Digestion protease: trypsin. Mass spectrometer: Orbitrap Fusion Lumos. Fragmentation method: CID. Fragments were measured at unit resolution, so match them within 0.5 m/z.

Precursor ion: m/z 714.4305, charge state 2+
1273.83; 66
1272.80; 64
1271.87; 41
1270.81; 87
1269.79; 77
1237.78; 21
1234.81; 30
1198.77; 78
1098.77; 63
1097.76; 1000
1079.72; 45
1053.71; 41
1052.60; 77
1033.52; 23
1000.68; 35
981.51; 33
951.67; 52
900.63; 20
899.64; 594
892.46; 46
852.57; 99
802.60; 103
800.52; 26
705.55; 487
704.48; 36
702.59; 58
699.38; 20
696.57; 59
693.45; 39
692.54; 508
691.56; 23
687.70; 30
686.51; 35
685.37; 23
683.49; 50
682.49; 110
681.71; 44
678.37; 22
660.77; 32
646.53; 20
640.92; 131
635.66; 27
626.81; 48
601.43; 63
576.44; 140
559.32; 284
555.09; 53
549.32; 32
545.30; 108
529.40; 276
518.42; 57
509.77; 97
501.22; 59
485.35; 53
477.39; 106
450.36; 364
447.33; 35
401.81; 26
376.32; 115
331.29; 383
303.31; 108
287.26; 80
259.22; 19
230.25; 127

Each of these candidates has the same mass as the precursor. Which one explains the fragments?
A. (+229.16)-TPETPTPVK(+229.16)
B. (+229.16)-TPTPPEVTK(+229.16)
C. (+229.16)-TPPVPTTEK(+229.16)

Chosen: B ((+229.16)-TPTPPEVTK(+229.16)).

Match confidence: 99%
Assigned peaks: {"303.31": "a(1)", "331.29": "b(1)", "376.32": "y(1)", "401.81": "y(5)^2", "450.36": "y(6)^2", "477.39": "y(2)", "529.40": "b(3)", "576.44": "y(3)", "802.60": "y(5)", "852.57": "b(6)", "899.64": "y(6)", "900.63": "y(6) 13C", "951.67": "b(7)", "1000.68": "y(7)", "1052.60": "b(8)", "1053.71": "b(8) 13C", "1079.72": "y(8)-H2O", "1097.76": "y(8)", "1098.77": "y(8) 13C"}